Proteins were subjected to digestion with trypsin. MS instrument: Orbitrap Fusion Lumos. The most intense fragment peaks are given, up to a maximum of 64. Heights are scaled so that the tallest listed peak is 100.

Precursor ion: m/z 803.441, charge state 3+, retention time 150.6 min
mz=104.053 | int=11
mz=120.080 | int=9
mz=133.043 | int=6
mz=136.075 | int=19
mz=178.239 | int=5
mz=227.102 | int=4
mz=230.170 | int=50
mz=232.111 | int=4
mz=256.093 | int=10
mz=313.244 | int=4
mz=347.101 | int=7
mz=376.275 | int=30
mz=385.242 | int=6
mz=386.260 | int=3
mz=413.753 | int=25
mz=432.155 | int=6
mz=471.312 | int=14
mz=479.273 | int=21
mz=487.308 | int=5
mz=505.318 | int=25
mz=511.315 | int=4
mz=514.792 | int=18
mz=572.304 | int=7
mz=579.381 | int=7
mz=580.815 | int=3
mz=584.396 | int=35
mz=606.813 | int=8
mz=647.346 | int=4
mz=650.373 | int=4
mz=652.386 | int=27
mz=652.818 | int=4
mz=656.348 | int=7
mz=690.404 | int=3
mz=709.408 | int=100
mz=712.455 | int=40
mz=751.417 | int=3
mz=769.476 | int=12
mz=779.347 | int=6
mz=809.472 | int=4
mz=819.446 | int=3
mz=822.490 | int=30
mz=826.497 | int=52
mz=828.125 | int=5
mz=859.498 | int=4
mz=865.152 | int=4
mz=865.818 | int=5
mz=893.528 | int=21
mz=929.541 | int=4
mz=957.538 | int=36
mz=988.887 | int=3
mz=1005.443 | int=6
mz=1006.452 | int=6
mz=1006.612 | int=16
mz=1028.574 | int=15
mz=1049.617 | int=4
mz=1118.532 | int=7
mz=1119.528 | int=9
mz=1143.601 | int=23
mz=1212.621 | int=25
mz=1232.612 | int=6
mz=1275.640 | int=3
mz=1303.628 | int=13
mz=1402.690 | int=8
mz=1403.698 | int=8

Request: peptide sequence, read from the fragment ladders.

Precursor neutral mass is 2407.301 Da (m/z 803.441, charge state 3+).

From a start of water plus a proton (19.018), the y ions read from the C-terminal end:
y1 376.275: +357.257 = K(+229.16)
y2 505.318: +129.043 = E
y3 652.386: +147.068 = F
y4 709.408: +57.022 = G
y5 822.490: +113.082 = L/I
y6 893.528: +71.038 = A
y7 1006.612: +113.084 = L/I
How far from the last y ion to MH+? 1401.70 = an unresolved gap

Stepping through the b ions from the N-terminus, beginning from a proton (1.007):
b2 471.312: +470.305 = tentatively L/I + Q, after taking off the terminal +229.16, order unknown
b3 584.396: +113.084 = L/I
b4 712.455: +128.059 = Q
b5 769.476: +57.021 = G
b6 826.497: +57.021 = G
b7 957.538: +131.041 = M
b8 1028.574: +71.036 = A
b9 1143.601: +115.027 = D
b10 1303.628: +160.027 = C(+57.02)
b11 1402.690: +99.062 = V

Sequence with mass gaps: {470.305}LQGGMADC(+57.02)VLALGFEK(+229.16). L = Leu or Ile.

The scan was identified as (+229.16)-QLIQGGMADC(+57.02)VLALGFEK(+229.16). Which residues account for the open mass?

470.305: (+229.16)-QL, 470.306 by calculation
Whole peptide: calculated 2407.301 Da, measured 2407.301.

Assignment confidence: very strong
Marked peaks: 376.275 -> y1, 505.318 -> y2, 652.386 -> y3, 709.408 -> y4, 822.490 -> y5, 893.528 -> y6, 1006.612 -> y7, 471.312 -> b2, 584.396 -> b3, 712.455 -> b4, 769.476 -> b5, 826.497 -> b6, 957.538 -> b7, 1028.574 -> b8, 1143.601 -> b9, 1303.628 -> b10, 1402.690 -> b11, 487.308 -> y2-H2O, 809.472 -> b6-NH3, 929.541 -> a7, 1275.640 -> a10, 347.101 -> ADC(+57.02) internal, 104.053 -> Imm-M, 120.080 -> Imm-F, 133.043 -> Imm-C(cam), 230.170 -> cleaved tag, 1403.698 -> b11+i